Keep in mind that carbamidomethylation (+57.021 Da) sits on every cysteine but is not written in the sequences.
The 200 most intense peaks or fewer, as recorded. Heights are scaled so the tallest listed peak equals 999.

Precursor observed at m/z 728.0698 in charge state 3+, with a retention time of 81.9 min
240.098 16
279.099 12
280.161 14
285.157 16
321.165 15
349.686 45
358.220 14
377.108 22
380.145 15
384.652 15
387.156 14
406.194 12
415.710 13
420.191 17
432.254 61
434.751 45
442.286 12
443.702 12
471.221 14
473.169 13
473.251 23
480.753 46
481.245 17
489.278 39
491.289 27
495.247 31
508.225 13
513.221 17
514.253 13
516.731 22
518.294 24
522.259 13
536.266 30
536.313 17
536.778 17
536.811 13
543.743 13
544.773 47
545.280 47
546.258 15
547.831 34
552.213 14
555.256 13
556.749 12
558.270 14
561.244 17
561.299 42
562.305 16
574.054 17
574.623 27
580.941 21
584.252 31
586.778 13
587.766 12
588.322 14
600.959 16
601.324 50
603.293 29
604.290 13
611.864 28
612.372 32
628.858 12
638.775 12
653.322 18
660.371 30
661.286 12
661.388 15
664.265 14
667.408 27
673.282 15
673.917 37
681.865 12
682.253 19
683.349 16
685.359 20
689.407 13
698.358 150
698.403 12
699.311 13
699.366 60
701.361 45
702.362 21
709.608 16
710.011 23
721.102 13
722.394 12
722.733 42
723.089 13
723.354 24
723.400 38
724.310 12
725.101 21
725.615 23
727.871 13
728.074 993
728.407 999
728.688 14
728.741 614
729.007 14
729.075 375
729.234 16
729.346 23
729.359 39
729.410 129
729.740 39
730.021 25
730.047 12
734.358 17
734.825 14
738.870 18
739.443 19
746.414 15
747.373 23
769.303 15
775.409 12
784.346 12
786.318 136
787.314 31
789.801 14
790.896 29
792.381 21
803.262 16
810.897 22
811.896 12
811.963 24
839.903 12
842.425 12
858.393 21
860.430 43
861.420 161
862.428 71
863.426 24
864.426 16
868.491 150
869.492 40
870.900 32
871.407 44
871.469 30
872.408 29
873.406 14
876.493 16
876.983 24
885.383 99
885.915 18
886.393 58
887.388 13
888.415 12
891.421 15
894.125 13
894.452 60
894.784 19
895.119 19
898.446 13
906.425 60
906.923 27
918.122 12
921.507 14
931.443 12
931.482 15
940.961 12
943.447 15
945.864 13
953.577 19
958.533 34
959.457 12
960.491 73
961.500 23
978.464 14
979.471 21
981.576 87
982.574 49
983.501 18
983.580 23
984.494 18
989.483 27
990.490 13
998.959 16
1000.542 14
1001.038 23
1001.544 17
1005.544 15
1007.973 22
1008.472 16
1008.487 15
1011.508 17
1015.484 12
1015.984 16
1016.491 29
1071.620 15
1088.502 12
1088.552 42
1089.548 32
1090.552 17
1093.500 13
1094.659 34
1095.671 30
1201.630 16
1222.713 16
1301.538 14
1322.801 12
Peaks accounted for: 349.69 is y6^2 | 432.25 is y4 | 434.75 is b8^2 | 442.29 is b4 | 480.75 is y8^2 | 491.29 is b9^2 | 536.27 is y9-NH3^2 | 544.77 is y9^2 | 547.83 is b10^2 | 561.30 is y5 | 562.31 is y5 13C | 601.32 is y10^2 | 611.86 is b11^2 | 612.37 is b11^2 13C | 661.39 is b12^2 | 698.36 is y6 | 699.37 is y6 13C | 722.39 is y12^2 | 728.07 is parent^3 | 728.41 is parent^3 13C | 728.74 is parent^3 13C2 | 729.08 is parent^3 13C3 | 739.44 is b7 | 861.42 is y7 | 862.43 is y7 13C | 863.43 is y7 13C2 | 864.43 is y7 13C3 | 868.49 is b8 | 869.49 is b8 13C | 943.45 is y8-NH3 | 953.58 is a9 | 960.49 is y8 | 961.50 is y8 13C | 981.58 is b9 | 982.57 is b9 13C | 983.58 is b9 13C2 | 1005.54 is y17^2 | 1088.55 is y9 | 1089.55 is y9 13C | 1090.55 is y9 13C2 | 1094.66 is b10 | 1095.67 is b10 13C | 1201.63 is y10 | 1222.71 is b11
Interpretation: ATLRPLSELIQVYHETVGR - 99%
Calculated mass: 2181.1906 Da
Mass error: -1.4 ppm
Matched intensity: 58%
Precursor neutral mass: 2181.188 Da
Order taken from the database: A1-T2, L3-R4, P5-S7, T16-R19

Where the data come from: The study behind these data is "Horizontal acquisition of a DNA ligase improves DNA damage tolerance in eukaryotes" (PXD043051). Sample origin: Adineta vaga. Sample conditions: material: whole animal soluble protein extract. Proteins were digested with trypsin. Analysis was carried out on timsTOF Pro.